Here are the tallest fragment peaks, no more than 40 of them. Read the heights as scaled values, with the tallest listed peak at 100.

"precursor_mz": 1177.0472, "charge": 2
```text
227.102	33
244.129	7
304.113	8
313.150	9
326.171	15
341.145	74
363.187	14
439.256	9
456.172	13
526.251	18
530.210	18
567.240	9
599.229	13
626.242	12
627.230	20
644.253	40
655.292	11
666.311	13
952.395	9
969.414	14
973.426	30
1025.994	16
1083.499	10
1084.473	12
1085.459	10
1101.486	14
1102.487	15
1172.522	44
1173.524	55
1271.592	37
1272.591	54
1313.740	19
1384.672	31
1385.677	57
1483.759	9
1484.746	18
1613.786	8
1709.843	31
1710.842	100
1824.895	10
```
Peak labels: 363.187: y3; 526.251: y4; 655.292: y5; 973.426: y8; 1101.486: y9; 1172.522: y10; 1271.592: y11; 1384.672: y12; 1709.843: y15; 304.113: b3; 530.210: b5; 644.253: b6; 969.414: b9; 244.129: y2-H2O; 626.242: b6-H2O; 627.230: b6-NH3; 952.395: b9-NH3; 227.102: internal-PE; 326.171: internal-PEV; 341.145: internal-PEN; 439.256: internal-PEVI; 456.172: internal-DPEN; 567.240: internal-PENPE; 666.311: internal-PENPEV; 1102.487: y9 M+1; 1173.524: y10 M+1; 1272.591: y11 M+1
Leading candidate: TSDPENPEVIVAQGNFEYTDK (confidence 99%)
Mods: none
Calculated monoisotopic mass: 2352.0758 Da
Backbone bonds with an ion: 11 of 20
Taxon: Psylliodes chrysocephalus
Neutral mass: 2352.080 Da

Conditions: Sample from Psylliodes chrysocephalus. Recorded for this sample: material: whole body, adult females (pool of 4). Peptides were produced with trypsin as the protease. Spectra were acquired by HCD fragmentation; the instrument was Q Exactive.